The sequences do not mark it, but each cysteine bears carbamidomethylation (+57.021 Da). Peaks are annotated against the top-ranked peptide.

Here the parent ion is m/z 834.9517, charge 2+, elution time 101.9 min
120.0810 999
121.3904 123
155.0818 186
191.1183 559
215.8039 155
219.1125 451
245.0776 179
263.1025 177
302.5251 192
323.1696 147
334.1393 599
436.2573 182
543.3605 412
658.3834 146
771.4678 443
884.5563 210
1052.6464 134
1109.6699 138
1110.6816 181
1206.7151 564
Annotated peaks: 543.36 [y5], 658.38 [y6], 771.47 [y7], 884.56 [y8], 1052.65 [y10], 1109.67 [y11], 1206.72 [y12], 219.11 [b2], 334.14 [b3], 191.12 [a2], 155.08 [PG internal], 245.08 [DE internal], 263.10 [FD internal], 323.17 [PGPA internal], 436.26 [PGPAL internal], 120.08 [imm F], 1110.68 [y11 13C]
Likeliest peptide: AFDEPGPALIDVVVAR (near certain, 99%)
Modifications: none; Neutral mass: 1667.889 Da; Residues the ladder does not order: A1-F2, P7-A8, V12-R16

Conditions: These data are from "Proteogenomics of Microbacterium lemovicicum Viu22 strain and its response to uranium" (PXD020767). The sample analysed here came from Microbacterium sp. LEw-1055. Conditions of this sample: strain: Viu22. Cleavage enzyme: trypsin. Run on Q Exactive HF.